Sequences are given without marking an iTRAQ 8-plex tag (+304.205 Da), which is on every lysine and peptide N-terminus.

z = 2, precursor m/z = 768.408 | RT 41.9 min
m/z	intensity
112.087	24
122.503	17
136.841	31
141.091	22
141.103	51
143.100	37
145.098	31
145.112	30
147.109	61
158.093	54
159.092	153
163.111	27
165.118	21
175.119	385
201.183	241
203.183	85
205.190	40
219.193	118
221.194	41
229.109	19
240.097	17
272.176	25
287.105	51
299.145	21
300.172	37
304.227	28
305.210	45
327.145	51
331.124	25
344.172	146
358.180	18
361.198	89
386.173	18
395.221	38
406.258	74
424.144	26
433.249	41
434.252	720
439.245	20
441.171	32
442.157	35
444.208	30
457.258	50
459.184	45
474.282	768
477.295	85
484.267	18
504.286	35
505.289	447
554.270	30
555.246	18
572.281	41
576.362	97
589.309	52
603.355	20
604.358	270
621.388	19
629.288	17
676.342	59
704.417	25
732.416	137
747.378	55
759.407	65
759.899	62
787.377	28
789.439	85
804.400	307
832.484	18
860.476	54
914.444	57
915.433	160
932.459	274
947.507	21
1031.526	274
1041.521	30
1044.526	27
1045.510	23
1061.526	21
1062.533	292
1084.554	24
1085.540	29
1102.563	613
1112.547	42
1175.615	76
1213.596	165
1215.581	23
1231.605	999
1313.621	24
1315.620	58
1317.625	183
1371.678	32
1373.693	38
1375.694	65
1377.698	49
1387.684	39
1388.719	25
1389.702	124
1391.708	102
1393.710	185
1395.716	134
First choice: EAVQGASDLWR
Reliability: secure, 99%
Modifications: only the fixed ones
Elemental formula: C60[13C]7H106N19[15N]O21
Theoretical neutral mass: 1534.8047 Da
Explained intensity: 62%
From protein: Serum amyloid A-4 protein (SAA4, Q32L76)
Location: 27-37
Peaks accounted for:
112.087 immonium R-NH3
158.093 y1-NH3
159.092 immonium W
175.119 y1
272.176 internal LW-CO
300.172 internal LW
305.210 tag ion
331.124 internal GASD
344.172 y2-NH3
361.198 y2
406.258 a1
434.252 b1
457.258 y3-NH3
474.282 y3
477.295 a2
505.289 b2
572.281 y4-NH3
576.362 a3
589.309 y4
604.358 b3
676.342 y5
732.416 b4
747.378 y6
759.407 precursor-H2O++
759.899 precursor-NH3++
787.377 y7-NH3
789.439 b5
804.400 y7
832.484 a6
860.476 b6
914.444 y8-H2O
915.433 y8-NH3
932.459 y8
947.507 b7
1031.526 y9
1044.526 b8-H2O
1045.510 b8-NH3
1062.533 b8
1084.554 y10-H2O
1085.540 y10-NH3
1102.563 y10
1175.615 b9

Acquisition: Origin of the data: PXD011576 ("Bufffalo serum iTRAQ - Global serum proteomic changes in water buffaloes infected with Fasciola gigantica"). Derived from Bos taurus. Sample conditions: material: serum; extract: abundant protein depletion (ProteoMiner), tryptic peptides. Proteolytic enzyme: trypsin. Instrument: LTQ Orbitrap; fragmentation: HCD.